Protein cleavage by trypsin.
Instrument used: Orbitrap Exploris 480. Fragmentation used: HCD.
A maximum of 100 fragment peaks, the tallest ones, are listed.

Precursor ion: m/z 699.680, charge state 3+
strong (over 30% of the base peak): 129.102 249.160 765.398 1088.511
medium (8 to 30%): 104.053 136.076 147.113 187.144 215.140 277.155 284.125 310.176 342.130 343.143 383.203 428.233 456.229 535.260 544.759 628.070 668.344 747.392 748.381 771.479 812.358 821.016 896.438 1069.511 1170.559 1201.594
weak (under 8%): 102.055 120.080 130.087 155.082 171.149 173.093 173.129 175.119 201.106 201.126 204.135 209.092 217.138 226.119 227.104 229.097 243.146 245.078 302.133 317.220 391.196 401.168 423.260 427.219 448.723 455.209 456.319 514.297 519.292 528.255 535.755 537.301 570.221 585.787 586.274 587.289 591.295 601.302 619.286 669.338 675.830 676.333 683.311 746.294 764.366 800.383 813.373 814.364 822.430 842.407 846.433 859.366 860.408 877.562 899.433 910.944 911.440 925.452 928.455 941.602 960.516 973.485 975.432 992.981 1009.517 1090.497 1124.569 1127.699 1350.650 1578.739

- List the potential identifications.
  1) LYNKPMPEDIMPMNIYK (99%)

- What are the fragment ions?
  {"147.113": "y1", "310.176": "y2", "423.260": "y3", "537.301": "y4", "668.344": "y5", "765.398": "y6", "383.203": "y6^2", "896.438": "y7", "448.723": "y7^2", "1009.517": "y8", "1350.650": "y11", "675.830": "y11^2", "1578.739": "y13", "910.944": "y15^2", "277.155": "b2", "391.196": "b3", "519.292": "b4", "747.392": "b6", "973.485": "b8", "1088.511": "b9", "544.759": "b9^2", "1201.594": "b10", "601.302": "b10^2", "129.102": "y1-H2O", "130.087": "y1-NH3", "535.755": "b9-H2O^2", "249.160": "a2", "209.092": "int(PE-H2O)", "227.104": "int(PE)", "243.146": "int(NK)", "245.078": "int(ED)", "342.130": "int(PED)", "343.143": "int(PMN)", "456.229": "int(PMNI)", "570.221": "int(PMPED)", "683.311": "int(PMPEDI)", "102.055": "immonium E", "104.053": "immonium M", "136.076": "immonium Y", "676.333": "y11^2 13C", "911.440": "y15^2 13C"}

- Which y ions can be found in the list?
  y1, y2, y3, y4, y5, y6, y7, y8, y11, y13 and y15.

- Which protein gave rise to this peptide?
  Beta-ketoacyl-acyl-carrier-protein synthase III (Celly_2083, F0REC9, Cellulophaga lytica), residues 286 to 302.